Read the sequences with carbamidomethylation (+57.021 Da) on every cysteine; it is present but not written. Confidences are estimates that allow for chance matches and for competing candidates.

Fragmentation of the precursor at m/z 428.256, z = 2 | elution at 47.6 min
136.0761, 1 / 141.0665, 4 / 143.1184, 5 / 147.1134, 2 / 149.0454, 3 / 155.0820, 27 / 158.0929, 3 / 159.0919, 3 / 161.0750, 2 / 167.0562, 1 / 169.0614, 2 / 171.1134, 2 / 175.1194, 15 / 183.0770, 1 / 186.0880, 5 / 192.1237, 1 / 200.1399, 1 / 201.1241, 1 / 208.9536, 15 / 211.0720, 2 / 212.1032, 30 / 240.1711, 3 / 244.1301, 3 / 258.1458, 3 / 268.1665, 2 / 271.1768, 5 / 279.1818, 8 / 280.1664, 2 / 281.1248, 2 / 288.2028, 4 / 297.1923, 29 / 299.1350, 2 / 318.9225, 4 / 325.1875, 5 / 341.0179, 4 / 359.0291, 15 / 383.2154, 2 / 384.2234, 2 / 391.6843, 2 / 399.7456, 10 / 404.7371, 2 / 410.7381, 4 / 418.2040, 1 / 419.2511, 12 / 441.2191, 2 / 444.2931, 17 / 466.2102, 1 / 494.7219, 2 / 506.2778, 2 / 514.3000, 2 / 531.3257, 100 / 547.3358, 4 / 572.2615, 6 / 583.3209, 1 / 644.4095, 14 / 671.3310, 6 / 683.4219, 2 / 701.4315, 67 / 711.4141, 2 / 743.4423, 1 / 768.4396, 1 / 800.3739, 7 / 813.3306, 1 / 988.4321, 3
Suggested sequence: GPGISGVLR
Confidence: very strong, 99%
Modifications: none
Elemental formula: C37H66N12O11
Monoisotopic mass: 854.4974 Da
Cleavages seen: 7 of 8
Neutral mass: 854.497 Da
Labelled peaks: 175.12: y_1, 288.20: y_2, 444.29: y_4, 531.33: y_5, 644.41: y_6, 701.43: y_7, 399.75: y_8²⁺, 155.08: b_2, 212.10: b_3, 325.19: b_4, 158.09: y_1-NH3, 271.18: y_2-NH3, 514.30: y_5-NH3, 683.42: y_7-H2O, 297.19: a_4, 419.25: p-H2O²⁺, 143.12: int. GI-CO, 171.11: int. GI, 201.12: int. IS, 244.13: int. SGV, 258.15: int. GIS, 268.17: int. PGI

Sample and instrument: Material from Chlamydomonas reinhardtii was analysed. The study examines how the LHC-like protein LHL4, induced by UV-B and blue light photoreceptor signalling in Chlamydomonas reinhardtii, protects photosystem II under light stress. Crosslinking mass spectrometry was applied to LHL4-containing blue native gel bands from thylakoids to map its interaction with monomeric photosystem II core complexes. Proteins were subjected to digestion with trypsin. Spectrometer: Orbitrap Exploris 480.